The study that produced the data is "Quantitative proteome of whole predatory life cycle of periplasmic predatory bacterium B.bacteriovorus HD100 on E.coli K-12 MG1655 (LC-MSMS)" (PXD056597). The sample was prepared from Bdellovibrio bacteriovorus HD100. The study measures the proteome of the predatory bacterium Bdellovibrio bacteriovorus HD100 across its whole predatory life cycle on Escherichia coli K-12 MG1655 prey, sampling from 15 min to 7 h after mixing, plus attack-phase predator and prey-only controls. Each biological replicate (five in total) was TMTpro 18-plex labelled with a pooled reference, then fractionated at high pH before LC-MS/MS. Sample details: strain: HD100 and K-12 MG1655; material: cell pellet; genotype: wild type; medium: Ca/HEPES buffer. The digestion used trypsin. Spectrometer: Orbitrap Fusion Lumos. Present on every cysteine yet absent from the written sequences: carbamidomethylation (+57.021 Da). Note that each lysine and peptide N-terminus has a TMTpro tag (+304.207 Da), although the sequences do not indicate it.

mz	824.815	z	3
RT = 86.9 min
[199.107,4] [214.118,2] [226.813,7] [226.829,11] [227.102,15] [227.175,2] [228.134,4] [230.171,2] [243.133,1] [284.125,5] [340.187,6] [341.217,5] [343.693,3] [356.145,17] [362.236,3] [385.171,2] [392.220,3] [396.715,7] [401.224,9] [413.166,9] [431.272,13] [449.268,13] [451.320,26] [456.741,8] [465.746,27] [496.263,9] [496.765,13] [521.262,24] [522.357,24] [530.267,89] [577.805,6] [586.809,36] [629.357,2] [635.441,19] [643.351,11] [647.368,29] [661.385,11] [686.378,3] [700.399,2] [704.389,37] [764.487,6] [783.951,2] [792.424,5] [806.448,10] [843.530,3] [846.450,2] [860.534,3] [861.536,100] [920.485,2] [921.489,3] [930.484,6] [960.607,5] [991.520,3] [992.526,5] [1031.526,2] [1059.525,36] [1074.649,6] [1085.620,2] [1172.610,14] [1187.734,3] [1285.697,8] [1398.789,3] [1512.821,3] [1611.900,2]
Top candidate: GSPTGPEEILINVPELAK
Conf.: 99%
Share of listed intensity explained: 58%; Bonds covered: 15 of 17; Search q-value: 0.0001; Source protein: PtrB protein (ptrB, Q6MII2); Organism: Bdellovibrio bacteriovorus
Peak identities:
199.107,int(PT)
214.118,int(NV)
227.102,int(PE)
227.175,int(IL)
228.134,int(IN)
243.133,int(EI)
284.125,int(GPE)
340.187,int(PEL)
341.217,int(LIN)
356.145,int(PEE)
362.236,b1
385.171,int(TGPE)
413.166,int(GPEE)
431.272,y5++
449.268,b2
451.320,y1
522.357,y2
629.357,b4-H2O
635.441,y3
647.368,b4
686.378,b5-H2O
704.389,b5
764.487,y4
843.530,y5-H2O
861.536,y5
930.484,b7
960.607,y6
1031.526,a8
1059.525,b8
1074.649,y7
1172.610,b9
1187.734,y8
1285.697,b10
1398.789,b11
1512.821,b12
1611.900,b13